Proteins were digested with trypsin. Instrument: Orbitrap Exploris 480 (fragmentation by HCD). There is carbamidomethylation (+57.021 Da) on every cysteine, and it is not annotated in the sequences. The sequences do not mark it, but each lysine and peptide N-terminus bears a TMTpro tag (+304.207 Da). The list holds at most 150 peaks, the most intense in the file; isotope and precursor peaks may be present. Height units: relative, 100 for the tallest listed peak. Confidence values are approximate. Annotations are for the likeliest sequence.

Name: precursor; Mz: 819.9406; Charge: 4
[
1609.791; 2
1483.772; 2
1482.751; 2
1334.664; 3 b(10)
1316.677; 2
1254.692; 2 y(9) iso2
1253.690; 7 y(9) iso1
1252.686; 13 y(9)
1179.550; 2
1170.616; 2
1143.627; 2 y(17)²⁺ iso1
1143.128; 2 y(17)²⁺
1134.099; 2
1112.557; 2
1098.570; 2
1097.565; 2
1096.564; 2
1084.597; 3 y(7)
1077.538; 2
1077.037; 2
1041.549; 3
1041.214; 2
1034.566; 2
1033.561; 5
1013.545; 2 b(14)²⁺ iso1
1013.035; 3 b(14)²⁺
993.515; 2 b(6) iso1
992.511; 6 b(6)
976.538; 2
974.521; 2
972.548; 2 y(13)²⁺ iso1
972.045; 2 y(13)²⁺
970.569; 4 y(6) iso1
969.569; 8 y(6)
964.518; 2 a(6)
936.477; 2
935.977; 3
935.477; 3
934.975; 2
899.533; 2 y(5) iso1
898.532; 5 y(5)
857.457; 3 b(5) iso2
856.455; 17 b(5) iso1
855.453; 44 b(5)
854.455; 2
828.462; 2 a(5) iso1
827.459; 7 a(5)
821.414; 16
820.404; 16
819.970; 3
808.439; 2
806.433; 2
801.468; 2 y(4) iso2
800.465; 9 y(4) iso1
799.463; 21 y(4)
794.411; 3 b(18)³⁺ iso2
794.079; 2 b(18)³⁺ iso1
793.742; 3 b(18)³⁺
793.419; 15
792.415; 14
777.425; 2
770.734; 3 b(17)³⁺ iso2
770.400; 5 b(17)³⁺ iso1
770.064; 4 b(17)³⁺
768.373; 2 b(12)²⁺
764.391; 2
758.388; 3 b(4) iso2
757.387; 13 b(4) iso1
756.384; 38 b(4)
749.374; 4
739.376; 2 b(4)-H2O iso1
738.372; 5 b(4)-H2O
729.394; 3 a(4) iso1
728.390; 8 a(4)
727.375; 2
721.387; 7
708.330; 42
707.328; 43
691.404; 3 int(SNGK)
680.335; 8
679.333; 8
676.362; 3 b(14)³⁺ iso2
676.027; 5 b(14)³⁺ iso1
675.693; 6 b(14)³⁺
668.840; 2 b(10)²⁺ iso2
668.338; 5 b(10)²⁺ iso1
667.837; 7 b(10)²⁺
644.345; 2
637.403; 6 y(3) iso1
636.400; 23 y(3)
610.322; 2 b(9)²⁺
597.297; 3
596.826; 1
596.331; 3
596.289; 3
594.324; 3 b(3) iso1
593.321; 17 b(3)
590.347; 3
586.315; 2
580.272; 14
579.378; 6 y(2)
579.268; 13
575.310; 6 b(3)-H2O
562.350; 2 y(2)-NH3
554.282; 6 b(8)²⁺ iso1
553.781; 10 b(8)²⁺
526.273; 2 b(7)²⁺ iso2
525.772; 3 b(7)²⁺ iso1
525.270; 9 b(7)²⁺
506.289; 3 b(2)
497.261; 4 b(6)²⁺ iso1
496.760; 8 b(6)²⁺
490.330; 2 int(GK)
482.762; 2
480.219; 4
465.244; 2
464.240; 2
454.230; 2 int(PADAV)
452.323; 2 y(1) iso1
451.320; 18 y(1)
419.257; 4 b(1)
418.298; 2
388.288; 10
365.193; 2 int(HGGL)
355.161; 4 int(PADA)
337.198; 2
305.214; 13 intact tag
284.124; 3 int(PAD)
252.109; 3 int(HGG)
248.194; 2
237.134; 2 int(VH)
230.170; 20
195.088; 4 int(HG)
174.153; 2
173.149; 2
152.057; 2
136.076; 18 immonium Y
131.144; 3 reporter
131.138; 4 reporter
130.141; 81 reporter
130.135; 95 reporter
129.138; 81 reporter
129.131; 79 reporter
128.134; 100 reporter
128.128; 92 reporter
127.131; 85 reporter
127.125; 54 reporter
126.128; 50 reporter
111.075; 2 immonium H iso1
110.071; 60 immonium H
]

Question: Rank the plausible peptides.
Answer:
1. NSSYVHGGLDSNGKPADAVYGQK (99%)

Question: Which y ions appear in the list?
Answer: y1, y2, y3, y4, y5, y6, y7, y9, y13 and y17.